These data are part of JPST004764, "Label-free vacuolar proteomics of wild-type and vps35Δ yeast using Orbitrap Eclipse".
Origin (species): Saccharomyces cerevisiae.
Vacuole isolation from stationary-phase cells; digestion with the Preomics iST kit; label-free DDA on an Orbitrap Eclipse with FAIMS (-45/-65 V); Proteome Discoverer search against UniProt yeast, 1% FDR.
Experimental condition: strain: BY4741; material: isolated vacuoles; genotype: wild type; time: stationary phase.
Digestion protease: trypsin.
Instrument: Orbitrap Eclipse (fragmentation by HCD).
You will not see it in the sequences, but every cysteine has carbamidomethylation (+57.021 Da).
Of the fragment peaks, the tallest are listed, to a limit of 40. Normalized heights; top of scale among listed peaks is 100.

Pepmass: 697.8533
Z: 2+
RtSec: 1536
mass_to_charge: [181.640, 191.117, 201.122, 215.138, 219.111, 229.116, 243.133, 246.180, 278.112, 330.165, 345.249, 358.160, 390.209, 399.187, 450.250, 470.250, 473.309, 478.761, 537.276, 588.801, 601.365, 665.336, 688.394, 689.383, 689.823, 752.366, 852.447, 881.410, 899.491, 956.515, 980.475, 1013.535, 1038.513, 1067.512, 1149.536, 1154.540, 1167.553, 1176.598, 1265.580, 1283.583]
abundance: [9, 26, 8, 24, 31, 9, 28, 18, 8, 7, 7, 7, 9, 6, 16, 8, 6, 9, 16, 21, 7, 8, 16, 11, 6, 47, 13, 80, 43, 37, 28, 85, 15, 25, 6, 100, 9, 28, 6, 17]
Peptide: FAYGGPNSQQVVK (confidence 99%)
Mods: none | Precursor mass error: -5.0 ppm | Share of listed intensity explained: 43% | Protein match: Dipeptidyl aminopeptidase B (DAP2, P18962) | Residues: 594-606 | Precursor neutral mass: 1393.692 Da | Residues whose order the peaks leave open: F1-A2, P6-N7, V12-K13
Matched peaks: y2 (246.180), y3 (345.249), y4 (473.309), y5 (601.365), y6 (688.394), y8 (899.491), y8²⁺ (450.250), y9 (956.515), y9²⁺ (478.761), y10 (1013.535), y11 (1176.598), y11²⁺ (588.801), b2 (219.111), b11 (1149.536), y9-NH3²⁺ (470.250), a2 (191.117), int. YGG (278.112)